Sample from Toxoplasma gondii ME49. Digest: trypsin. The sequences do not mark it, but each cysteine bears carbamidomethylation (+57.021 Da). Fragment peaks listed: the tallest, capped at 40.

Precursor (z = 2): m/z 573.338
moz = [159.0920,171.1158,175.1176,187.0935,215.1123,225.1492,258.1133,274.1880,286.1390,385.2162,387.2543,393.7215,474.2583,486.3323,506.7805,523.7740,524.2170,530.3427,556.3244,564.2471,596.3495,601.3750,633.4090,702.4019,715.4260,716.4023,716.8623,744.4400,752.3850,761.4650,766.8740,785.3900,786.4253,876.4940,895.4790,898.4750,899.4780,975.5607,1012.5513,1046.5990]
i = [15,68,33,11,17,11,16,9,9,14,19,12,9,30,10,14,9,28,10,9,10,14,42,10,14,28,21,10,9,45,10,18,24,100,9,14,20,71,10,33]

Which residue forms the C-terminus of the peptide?
Arginine (R).

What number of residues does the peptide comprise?
The peptide is 10 residues long.

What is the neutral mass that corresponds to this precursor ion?
With 1.00728 as the proton mass, (m/z − 1.00728) × 2 = 1144.661 Da.

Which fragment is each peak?
175.1176 y1
274.1880 y2
486.3323 y4
633.4090 y5
761.4650 y6
876.4940 y7
975.5607 y8
1046.5990 y9
171.1158 b2
744.4400 y6-NH3
286.1390 internal AVD

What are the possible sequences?
VAVDQFVIVR
Confidence in the match: 0.99
Alternatives: none

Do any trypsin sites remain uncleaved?
Count: 0.

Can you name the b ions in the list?
b2.

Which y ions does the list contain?
y1, y2, y4, y5, y6, y7, y8 and y9.